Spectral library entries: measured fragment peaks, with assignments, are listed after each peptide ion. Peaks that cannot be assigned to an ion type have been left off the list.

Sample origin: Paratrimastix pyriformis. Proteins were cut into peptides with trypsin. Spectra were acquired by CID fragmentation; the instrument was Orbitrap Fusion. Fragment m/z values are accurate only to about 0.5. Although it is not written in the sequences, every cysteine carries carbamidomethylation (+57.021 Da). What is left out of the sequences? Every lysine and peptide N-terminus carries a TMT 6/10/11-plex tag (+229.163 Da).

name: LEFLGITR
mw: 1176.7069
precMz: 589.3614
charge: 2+
mz: [343.31, 446.33, 472.26, 541.39, 580.55, 619.48, 706.38, 707.21, 732.46, 789.45, 835.46, 874.60, 902.59]
RelativeIntensity: [191, 65, 257, 142, 999, 77, 215, 57, 143, 279, 222, 52, 301]
annotation: ["b1", "y4", "b2", "y5-H2O", "precursor-H2O++", "b3", "y6", "y6 isotope", "b4", "b5", "y7", "a6", "b6"]
Assignment confidence: firm, 99%

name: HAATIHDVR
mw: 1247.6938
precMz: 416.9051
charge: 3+
mz: [263.88, 274.28, 305.73, 367.22, 389.34, 411.05, 488.31, 526.33, 527.22, 610.47, 639.35, 723.44]
RelativeIntensity: [231, 519, 238, 48, 80, 999, 918, 216, 52, 64, 41, 119]
annotation: ["y4++", "y2", "b4++", "b1", "y3", "precursor-H2O+++", "b7++", "y4", "y4 isotope", "b4", "y5", "b5"]
Assignment confidence: firm, 99%